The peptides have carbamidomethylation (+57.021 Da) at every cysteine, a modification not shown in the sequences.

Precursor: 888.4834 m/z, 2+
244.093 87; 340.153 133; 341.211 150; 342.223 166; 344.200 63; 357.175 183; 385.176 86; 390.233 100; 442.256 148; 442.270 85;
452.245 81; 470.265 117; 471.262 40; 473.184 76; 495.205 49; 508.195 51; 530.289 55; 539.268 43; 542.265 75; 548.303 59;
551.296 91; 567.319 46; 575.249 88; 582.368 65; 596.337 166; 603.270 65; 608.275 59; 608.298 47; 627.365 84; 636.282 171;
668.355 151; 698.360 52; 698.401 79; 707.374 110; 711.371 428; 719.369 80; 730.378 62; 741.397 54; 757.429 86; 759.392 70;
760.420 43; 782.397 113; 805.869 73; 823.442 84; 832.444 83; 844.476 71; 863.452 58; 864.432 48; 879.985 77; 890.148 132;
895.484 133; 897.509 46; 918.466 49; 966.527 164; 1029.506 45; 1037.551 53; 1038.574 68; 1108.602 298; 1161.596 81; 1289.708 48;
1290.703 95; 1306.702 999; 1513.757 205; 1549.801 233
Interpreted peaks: 390.233 y3, 548.303 y5, 711.371 y6, 782.397 y7, 895.484 y8, 966.527 y9, 1037.551 y10, 1108.602 y11, 1306.702 y13, 1549.801 y15, 470.265 b4, 567.319 b5, 668.355 b6, 530.289 y5-18, 452.245 b4-18, 863.452 b9-18, 864.432 b9-17, 442.270 a4, 244.093 internal NE, 357.175 internal INE
Best candidate: IINEPTAAALAYGTDKK (99%)
Modified residues: none | Calculated monoisotopic mass: 1774.9465 Da | Precursor mass error: +3.2 ppm | Intensity explained: 48% | Protein's organism: Chlamydomonas reinhardtii | Neutral mass: 1774.952 Da | Stretches of unproven order: N3-E4, G13-T14, D15-K17

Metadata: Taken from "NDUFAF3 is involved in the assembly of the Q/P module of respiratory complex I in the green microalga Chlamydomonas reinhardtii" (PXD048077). Source species: Chlamydomonas reinhardtii. Experimental condition: material: purified mitochondria; extract: immunoprecipitation eluate. Digestion enzyme: trypsin. Spectra were acquired on Q Exactive.